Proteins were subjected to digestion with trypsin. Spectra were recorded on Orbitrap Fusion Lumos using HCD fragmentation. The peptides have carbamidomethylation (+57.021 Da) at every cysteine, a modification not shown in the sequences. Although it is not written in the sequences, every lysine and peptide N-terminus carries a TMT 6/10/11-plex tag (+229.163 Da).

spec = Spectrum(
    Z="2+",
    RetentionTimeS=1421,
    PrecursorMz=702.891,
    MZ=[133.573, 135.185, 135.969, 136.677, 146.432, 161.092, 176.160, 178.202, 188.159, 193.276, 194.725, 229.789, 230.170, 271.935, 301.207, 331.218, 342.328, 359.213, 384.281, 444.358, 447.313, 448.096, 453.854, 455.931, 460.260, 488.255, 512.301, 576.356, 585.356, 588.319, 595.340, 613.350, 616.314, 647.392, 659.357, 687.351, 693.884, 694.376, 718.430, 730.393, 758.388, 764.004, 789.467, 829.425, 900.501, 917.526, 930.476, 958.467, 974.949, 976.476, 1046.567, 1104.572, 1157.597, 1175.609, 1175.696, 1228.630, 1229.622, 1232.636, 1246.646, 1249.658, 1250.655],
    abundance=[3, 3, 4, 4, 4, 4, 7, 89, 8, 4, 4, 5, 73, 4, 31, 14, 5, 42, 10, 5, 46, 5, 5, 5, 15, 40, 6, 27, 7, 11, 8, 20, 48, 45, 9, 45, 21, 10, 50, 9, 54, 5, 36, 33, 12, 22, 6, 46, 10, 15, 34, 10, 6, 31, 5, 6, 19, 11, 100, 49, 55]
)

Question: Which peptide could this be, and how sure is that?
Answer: EEQAAAEKA
Assignment confidence: confident, 99%

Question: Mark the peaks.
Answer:
mz,ion
230.170,whole tag
331.218,a1
359.213,b1
447.313,y2
460.260,a2
488.255,b2
576.356,y3
588.319,a3
616.314,b3
647.392,y4
659.357,a4
687.351,b4
693.884,parent-H2O++
694.376,parent-NH3++
718.430,y5
730.393,a5
758.388,b5
789.467,y6
829.425,b6
900.501,y7-NH3
917.526,y7
930.476,a7
958.467,b7
1046.567,y8

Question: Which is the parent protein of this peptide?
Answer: Small ribosomal subunit protein uS2 (Rpsa, P14206), residues 213 to 221.

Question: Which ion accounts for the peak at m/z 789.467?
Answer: m/z 789.467 is assigned as y6, that is, the last 6 residues (AAAEKA), charge 1+.